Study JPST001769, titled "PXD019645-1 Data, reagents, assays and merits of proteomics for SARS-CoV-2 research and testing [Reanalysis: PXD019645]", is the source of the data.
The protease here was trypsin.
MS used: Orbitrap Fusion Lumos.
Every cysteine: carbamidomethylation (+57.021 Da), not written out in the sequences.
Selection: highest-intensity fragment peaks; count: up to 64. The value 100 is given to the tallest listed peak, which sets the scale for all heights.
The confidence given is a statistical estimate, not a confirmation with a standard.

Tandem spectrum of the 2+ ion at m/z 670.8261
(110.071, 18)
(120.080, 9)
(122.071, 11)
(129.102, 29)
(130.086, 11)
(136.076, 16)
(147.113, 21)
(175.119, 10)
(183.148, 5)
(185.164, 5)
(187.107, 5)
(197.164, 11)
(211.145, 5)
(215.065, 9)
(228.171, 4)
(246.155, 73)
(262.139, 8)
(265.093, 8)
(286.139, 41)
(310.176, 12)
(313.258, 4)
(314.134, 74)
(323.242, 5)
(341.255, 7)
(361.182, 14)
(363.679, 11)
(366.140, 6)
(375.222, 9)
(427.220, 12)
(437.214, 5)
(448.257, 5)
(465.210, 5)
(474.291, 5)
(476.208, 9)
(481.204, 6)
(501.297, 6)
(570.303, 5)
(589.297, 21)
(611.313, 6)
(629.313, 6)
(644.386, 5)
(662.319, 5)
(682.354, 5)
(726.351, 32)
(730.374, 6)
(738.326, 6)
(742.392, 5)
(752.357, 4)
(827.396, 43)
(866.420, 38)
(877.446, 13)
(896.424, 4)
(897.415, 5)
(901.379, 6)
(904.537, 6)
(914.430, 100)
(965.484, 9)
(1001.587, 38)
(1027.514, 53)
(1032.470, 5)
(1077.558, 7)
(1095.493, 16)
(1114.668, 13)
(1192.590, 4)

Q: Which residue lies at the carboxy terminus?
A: Arginine [R].

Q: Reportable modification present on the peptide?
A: Yes, namely acetylation on the N-terminus.

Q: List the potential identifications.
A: [Acetyl]-GDVLSTHLDDAR
Probability correct: 99%

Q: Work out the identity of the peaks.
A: 914.430 y8 | 314.134 b3 | 246.155 y2 | 1027.514 y9 | 827.396 y7 | 286.139 a3 | 726.351 y6 | 589.297 y5 | 110.071 imm(H) | 1095.493 b10 | 361.182 y3 | 427.220 b4 | 363.679 y6++ | 175.119 y1 | 476.208 y4 | 215.065 b2 | 481.204 internal HLDD | 752.357 b7 | 896.424 y8-H2O